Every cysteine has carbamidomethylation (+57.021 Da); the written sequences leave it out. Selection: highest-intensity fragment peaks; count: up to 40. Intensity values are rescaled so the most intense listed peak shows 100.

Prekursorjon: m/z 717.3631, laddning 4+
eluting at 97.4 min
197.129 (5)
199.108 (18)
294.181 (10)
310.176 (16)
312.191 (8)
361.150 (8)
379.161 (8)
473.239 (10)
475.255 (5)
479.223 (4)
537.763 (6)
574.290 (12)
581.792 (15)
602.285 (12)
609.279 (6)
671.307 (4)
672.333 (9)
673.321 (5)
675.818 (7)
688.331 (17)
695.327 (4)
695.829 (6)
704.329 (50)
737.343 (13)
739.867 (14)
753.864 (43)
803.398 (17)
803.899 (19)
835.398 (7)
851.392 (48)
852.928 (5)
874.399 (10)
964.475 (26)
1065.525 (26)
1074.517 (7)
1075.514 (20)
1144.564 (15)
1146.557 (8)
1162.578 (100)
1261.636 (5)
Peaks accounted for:
310.176	y2+ +YK
473.239	y3+ +Y
574.290	y4+ +T
688.331	y5+ +N
851.392	y6+ +Y
964.475	y7+ +I
1065.525	y8+ +T
1162.578	y9+ +P
581.792	y9++
1261.636	y10+ +V
609.279	b5+
737.343	b6+ +Q
874.399	b7+ +H
1074.517	b9+ +TV
537.763	b9++
602.285	b10++ +E
675.818	b11++ +F
704.329	b12++ +G
753.864	b13++ +V
803.398	b14++ +V
852.928	b15++ +V
671.307	y5-NH3+
1144.564	y9-H2O+
479.223	b8-H2O++
695.327	b12-H2O++
197.129	internal VP
199.108	internal PT
294.181	internal PTI-H2O
312.191	internal PTI
361.150	internal YNT-H2O
379.161	internal YNT
475.255	internal PTIY
695.829	b12-H2O++ iso1
803.899	b14++ iso1
Candidate sequences:
1. SNRHNQHTVEFGVVVPTIYNTYYK (prob. 99%)
Formula: C130H192N36O38; Share of listed intensity explained: 90%; Cleavages seen: 17 of 23; Neutral mass: 2865.423 Da; Stretches of unproven order: S1-N5, T8-V9, Y23-K24

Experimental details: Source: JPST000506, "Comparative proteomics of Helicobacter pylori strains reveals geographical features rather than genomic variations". Bacterial cell lysates digested with trypsin, with phosphopeptide analysis; LC-MS/MS on Q Exactive and TripleTOF 5600 instruments. Recorded for this sample: organism: Helicobacter pylori. The protease used was trypsin.